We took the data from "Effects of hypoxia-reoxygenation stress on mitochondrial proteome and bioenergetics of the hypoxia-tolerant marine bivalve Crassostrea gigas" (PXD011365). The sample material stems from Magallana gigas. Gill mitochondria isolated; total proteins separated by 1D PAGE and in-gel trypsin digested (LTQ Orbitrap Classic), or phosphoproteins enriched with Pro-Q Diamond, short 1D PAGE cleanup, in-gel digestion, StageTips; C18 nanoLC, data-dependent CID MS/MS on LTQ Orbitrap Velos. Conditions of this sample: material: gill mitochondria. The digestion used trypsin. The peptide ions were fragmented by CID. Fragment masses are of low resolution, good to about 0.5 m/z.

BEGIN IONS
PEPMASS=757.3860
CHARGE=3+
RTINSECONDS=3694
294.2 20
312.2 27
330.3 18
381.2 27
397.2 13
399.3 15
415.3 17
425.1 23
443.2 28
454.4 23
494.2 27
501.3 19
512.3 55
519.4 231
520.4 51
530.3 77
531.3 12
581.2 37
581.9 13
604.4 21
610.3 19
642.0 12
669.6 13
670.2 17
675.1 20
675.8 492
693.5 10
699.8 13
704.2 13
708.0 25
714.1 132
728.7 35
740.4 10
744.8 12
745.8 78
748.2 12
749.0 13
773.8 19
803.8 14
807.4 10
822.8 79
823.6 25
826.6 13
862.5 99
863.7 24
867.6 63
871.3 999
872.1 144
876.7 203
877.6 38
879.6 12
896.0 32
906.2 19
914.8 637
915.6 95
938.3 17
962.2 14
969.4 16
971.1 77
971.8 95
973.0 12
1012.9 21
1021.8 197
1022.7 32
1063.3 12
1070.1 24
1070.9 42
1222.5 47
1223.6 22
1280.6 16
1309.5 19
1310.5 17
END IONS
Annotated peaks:
- 519.4: y_4
- 862.5: y_7 +PMD
- 822.8: y_14^2+
- 871.3: y_15^2+ +P
- 581.2: y_15^3+
- 914.8: y_16^2+ +S
- 971.1: y_17^2+ +L
- 1021.8: y_18^2+ +T
- 1070.1: y_19^2+ +P
- 714.1: y_19^3+
- 443.2: b_4
- 530.3: b_5 +S
- 876.7: b_16^2+
- 312.2: b_3-H2O
- 512.3: b_5-H2O
- 867.6: b_16-H2O^2+
- 675.8: y_18-H2O^3+ or y_18-NH3^3+
- 520.4: y_4 iso1
- 531.3: b_5 iso1
- 863.7: y_7 iso1
Possible sequences:
- MPTLSPPPQSLMKPMDFPQK [0.99]
Precursor mass error: +2.3 ppm | Backbone bonds with an ion: 8 of 19 | Neutral mass: 2269.136 Da